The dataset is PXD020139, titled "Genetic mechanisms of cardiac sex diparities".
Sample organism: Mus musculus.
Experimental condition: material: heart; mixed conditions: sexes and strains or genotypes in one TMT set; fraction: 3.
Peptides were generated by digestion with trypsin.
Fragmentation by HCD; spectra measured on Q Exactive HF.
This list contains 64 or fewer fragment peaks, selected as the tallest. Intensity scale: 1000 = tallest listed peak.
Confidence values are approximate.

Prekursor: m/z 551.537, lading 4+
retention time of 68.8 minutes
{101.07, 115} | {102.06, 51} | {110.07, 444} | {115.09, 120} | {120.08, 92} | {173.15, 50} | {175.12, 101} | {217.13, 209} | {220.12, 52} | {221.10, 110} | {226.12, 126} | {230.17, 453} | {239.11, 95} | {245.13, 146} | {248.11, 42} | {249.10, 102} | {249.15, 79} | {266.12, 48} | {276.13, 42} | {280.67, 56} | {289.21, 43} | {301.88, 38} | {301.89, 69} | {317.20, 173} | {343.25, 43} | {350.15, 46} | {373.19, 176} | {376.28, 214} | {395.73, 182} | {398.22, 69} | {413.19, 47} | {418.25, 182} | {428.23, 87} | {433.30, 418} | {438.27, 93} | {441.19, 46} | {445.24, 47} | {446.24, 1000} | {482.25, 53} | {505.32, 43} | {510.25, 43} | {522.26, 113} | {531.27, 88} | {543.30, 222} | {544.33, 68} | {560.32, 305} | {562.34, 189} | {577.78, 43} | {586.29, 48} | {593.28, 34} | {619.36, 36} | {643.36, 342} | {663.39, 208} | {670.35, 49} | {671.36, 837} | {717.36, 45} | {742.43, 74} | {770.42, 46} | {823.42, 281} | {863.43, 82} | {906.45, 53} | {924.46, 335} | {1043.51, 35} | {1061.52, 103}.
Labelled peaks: {"376.28": "y1", "433.30": "y2", "562.34": "y3", "663.39": "y4", "823.42": "y5", "924.46": "y6", "1061.52": "y7", "531.27": "y7++", "717.36": "y10++", "317.20": "b1", "446.24": "b2", "543.30": "b3", "671.36": "b4", "770.42": "b5", "544.33": "y3-H2O", "906.45": "y6-H2O", "1043.51": "y7-H2O", "522.26": "y7-H2O++", "586.29": "y8-H2O++", "428.23": "b2-H2O", "289.21": "a1", "418.25": "a2", "643.36": "a4", "742.43": "a5", "217.13": "int PF-CO", "221.10": "int HT-H2O", "226.12": "int PQ", "239.11": "int HT", "245.13": "int PF", "266.12": "int QH", "276.13": "int FQ", "373.19": "int PFQ", "413.19": "int FQH", "510.25": "int PFQH", "101.07": "imm(Q)", "102.06": "imm(E)", "110.07": "imm(H)", "120.08": "imm(F)", "230.17": "tag ion"}
Candidate sequences:
1. (tmt)-SEPQVPFQHTC(cam)TEGK(tmt) (prob. 99%)
Mods: a TMT 6/10/11-plex tag on the N-terminus, carbamidomethylation on C11 and a TMT 6/10/11-plex tag on K15 | Formula: C90[13C]8H153N23[15N]2O30S | Cleavages seen: 12 of 14 | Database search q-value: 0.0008 | Source protein: Titin (Ttn, A2ASS6) | Protein positions: 3952-3966 | Taxon: Mus musculus | Neutral mass: 2202.119 Da | Order taken from the database: P6-Q8